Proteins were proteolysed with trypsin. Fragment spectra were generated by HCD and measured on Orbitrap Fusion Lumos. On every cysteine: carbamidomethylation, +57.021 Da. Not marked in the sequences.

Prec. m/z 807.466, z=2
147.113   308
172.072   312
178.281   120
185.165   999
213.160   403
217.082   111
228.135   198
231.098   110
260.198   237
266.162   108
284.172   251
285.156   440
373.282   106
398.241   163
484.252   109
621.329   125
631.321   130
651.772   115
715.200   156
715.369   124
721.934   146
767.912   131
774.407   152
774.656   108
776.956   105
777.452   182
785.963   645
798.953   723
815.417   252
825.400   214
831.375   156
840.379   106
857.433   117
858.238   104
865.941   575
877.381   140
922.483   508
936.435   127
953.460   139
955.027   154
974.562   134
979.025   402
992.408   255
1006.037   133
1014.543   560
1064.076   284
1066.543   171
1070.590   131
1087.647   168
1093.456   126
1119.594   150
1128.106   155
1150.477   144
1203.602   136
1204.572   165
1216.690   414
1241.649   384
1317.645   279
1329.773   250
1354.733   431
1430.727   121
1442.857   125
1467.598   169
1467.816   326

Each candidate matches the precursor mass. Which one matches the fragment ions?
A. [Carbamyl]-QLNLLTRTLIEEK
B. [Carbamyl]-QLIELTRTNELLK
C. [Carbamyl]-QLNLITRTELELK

[Carbamyl]-QLIELTRTNELLK, listed as B.

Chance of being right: 90%
Assignments: y1 (147.113), y2 (260.198), y3 (373.282), y8 (974.562), y9 (1087.647), y10 (1216.690), y11 (1329.773), y12 (1442.857), y12^2 (721.934), b1 (172.072), b2 (285.156), b3 (398.241), b10 (1241.649), b10^2 (621.329), b11 (1354.733), b12 (1467.816), p-NH3^2 (798.953)